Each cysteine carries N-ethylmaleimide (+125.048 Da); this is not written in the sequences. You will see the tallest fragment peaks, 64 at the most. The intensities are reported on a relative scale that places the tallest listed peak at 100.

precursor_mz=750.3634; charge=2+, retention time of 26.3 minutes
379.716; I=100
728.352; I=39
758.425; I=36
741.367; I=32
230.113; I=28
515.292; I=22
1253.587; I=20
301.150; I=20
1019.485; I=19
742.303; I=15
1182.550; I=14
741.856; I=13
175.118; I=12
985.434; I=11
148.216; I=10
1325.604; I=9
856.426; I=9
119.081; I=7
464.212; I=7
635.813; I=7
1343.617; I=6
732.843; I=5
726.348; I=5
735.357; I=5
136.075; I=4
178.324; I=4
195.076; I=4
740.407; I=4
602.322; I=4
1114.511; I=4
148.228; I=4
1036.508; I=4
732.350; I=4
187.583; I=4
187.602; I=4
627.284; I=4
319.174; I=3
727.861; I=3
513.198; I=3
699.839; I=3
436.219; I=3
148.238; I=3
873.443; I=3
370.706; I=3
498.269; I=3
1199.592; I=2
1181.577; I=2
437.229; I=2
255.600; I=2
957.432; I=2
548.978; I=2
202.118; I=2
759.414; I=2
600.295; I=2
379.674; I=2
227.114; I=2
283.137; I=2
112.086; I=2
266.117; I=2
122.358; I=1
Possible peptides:
#1 TQAYYDSRPVGSR (almost certain, 99%)
Mods: none | Molecular formula: C64H98N20O22 | Calculated mass: 1498.7165 Da | Mass error: -2.8 ppm | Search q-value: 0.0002
Peaks accounted for: 379.716 = y7++, 758.425 = y7+, 230.113 = b2+, 515.292 = y5+, 1253.587 = y11-NH3+, 301.150 = b3+, 1019.485 = y9-NH3+, 742.303 = b6+, 1182.550 = y10-NH3+, 741.856 = precursor-NH3++, 175.118 = y1+, 985.434 = b8+, 1325.604 = b12+, 856.426 = y8-NH3+, 464.212 = b4+, 635.813 = y11++, 136.075 = immonium Y, 740.407 = y7-H2O+, 1036.508 = y9+, 319.174 = y3+, 513.198 = int AYYD, 699.839 = y12++, 436.219 = a4+, 873.443 = y8+, 370.706 = y7-H2O++, 498.269 = y5-NH3+, 437.229 = y8++, 202.118 = a2+, 600.295 = y10++, 283.137 = b3-H2O+, 112.086 = immonium R-NH3

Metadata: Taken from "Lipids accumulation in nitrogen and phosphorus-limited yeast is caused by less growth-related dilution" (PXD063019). Species in the dataset: Yarrowia lipolytica and Rhodotorula toruloides. The sample: strain: IFO0880; material: cells; method: label-free data-dependent acquisition, Orbitrap Fusion Lumos. The proteins were cleaved with trypsin. Fragmentation used: HCD.